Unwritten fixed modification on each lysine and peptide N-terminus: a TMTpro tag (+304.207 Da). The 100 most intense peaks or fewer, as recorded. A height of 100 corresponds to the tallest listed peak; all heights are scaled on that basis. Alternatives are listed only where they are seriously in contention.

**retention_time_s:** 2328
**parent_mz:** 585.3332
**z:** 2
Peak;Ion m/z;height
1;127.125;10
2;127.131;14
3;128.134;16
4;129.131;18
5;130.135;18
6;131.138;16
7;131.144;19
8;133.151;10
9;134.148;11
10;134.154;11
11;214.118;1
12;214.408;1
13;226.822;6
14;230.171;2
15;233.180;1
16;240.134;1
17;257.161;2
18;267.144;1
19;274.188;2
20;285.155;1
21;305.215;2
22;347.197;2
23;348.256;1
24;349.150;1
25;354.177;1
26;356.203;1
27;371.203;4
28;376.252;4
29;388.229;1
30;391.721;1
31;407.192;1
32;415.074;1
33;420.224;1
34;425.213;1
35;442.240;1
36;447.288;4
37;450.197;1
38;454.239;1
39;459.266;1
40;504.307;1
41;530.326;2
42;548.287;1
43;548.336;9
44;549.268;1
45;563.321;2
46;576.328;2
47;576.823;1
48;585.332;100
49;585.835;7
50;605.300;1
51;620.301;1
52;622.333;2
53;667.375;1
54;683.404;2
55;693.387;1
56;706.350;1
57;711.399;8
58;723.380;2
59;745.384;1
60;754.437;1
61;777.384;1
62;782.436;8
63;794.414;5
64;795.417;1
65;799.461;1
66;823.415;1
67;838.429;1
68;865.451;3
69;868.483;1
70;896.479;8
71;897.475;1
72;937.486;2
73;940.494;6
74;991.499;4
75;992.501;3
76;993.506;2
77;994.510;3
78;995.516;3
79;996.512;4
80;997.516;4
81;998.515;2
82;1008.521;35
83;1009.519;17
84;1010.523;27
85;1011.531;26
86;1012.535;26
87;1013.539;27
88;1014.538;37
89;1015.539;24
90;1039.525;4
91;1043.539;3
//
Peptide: AATYANVR [99%]
Error: -0.6 ppm
Explained intensity: 54%
Taxon: Bdellovibrio bacteriovorus
Order not shown by the fragments: V7-R8
Labelled peaks:
274.188  y2
388.229  y3
459.266  y4
622.333  y5
723.380  y6
794.414  y7
376.252  b1
447.288  b2
548.336  b3
711.399  b4
782.436  b5
896.479  b6
257.161  y2-NH3
371.203  y3-NH3
442.240  y4-NH3
605.300  y5-NH3
706.350  y6-NH3
777.384  y7-NH3
530.326  b3-H2O
693.387  b4-H2O
348.256  a1
683.404  a4
754.437  a5
868.483  a6
576.328  prec-H2O++
585.332  prec++
285.155  internal-ANV
349.150  internal-YAN
407.192  internal-ATYA
450.197  internal-TYAN
305.215  intact tag
127.125  reporter
127.131  reporter
128.134  reporter
129.131  reporter
130.135  reporter
131.138  reporter
131.144  reporter
133.151  reporter
134.148  reporter
134.154  reporter
585.835  prec++ iso1
795.417  y7 iso1
897.475  b6 iso1

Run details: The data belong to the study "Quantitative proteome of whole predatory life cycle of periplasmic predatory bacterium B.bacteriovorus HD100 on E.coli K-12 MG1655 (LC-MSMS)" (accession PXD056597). The analysed material came from Bdellovibrio bacteriovorus HD100. The sample: strain: HD100 and K-12 MG1655; material: cell pellet; genotype: wild type; medium: Ca/HEPES buffer. Protein cleavage by trypsin. The experiment used Orbitrap Fusion Lumos as its mass spectrometer.